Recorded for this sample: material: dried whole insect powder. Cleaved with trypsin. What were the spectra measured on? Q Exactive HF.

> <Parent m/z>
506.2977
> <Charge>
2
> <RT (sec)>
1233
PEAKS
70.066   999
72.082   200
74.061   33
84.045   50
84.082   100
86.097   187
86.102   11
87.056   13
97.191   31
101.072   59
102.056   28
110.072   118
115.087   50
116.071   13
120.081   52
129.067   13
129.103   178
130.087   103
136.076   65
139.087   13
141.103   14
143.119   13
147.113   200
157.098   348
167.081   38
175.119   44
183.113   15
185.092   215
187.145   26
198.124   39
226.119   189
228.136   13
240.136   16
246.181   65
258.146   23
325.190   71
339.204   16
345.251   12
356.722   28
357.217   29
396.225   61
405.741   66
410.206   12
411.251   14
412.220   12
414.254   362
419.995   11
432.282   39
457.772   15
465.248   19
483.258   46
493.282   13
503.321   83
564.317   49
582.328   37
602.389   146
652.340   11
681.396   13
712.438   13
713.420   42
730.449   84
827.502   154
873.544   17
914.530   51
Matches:
1. PSPQVASVVK (99%)
Molecular formula: C45H78N12O14; Monoisotopic mass: 1010.5760 Da; Precursor mass error: +4.7 ppm; Explained intensity: 82%; Order taken from the database: none
Labelled peaks:
70.07,imm(P)
72.08,imm(V)
84.05,imm(Q-17)
84.08,imm(K-17)
101.07,imm(Q)
129.10,y1-18
130.09,y1-17
147.11,y1
157.10,a2
167.08,b2-18
185.09,b2
198.12,int PQ-28
226.12,int PQ
228.14,int QV
240.14,int VAS-18
246.18,y2
258.15,int VAS
325.19,int PQV
345.25,y3
356.72,y7-18(2+)
357.22,y7-17(2+)
396.23,int PQVA
405.74,y8-17(2+)
410.21,b4
412.22,int SPQV
414.25,y8(2+)
432.28,y4
457.77,y9(2+)
483.26,int PQVAS
503.32,y5
582.33,int PQVASV
602.39,y6
712.44,y7-18
713.42,y7-17
730.45,y7
827.50,y8
914.53,y9